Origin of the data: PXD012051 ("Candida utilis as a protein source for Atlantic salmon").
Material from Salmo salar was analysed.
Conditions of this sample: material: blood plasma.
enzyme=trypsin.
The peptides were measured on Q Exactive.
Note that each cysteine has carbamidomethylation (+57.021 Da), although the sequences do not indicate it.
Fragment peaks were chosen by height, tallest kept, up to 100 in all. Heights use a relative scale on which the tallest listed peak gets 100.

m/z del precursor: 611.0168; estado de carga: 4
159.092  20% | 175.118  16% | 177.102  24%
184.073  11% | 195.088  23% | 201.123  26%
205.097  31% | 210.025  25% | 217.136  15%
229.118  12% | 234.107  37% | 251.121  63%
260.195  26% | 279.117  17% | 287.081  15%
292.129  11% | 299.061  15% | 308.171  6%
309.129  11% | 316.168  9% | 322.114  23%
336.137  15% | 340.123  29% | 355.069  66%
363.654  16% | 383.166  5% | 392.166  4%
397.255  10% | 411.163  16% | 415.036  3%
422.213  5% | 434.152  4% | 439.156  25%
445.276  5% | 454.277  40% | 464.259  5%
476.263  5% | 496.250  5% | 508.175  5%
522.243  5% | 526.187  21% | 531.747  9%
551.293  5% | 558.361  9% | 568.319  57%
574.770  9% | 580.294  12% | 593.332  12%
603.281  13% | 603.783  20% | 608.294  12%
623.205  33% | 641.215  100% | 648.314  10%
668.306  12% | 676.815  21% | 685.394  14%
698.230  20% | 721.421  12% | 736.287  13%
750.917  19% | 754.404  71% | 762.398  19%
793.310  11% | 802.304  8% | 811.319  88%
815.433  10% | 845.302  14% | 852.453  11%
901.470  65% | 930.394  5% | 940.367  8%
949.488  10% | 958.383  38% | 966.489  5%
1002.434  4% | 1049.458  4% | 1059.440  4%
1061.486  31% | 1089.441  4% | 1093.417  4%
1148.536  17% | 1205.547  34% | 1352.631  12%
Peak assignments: immonium W 159.09, internal GF-CO 177.10, internal GH 195.09, internal DI-CO 201.12, internal GF 205.10, internal DI 229.12, internal FM-CO 251.12, y2 260.20, internal FM 279.12, internal FGS 292.13, internal GHI 308.17, internal NGH 309.13, b3-H2O 322.11, internal GFM 336.14, b3 340.12, a4 383.17, y3 397.26, b4 411.16, internal NGHI 422.21, internal DHAD 439.16, y4 454.28, b5-H2O 508.18, b5 526.19, y5-NH3 551.29, y5 568.32, y9++ 574.77, y10++ 603.28, b6-H2O 623.21, b6 641.22, y11-NH3++ 668.31, y11++ 676.82, b7-H2O 736.29, y6 754.40, b8-H2O 793.31, b8 811.32, y7 901.47, a9 930.39, b9-H2O 940.37, b9 958.38, y8 1061.49, b10 1089.44, y9 1148.54, y10 1205.55, y11 1352.63
Candidate peptides:
#1 SDHADDIGFMFGSCFWNGHIK 99%
PTMs: only the fixed ones | Calculated mass: 2440.0365 Da | Precursor mass error: +0.7 ppm | Matched intensity: 69% | Bond coverage: 16 of 20 | Residues the ladder does not order: S1-H3, I7-G8, I20-K21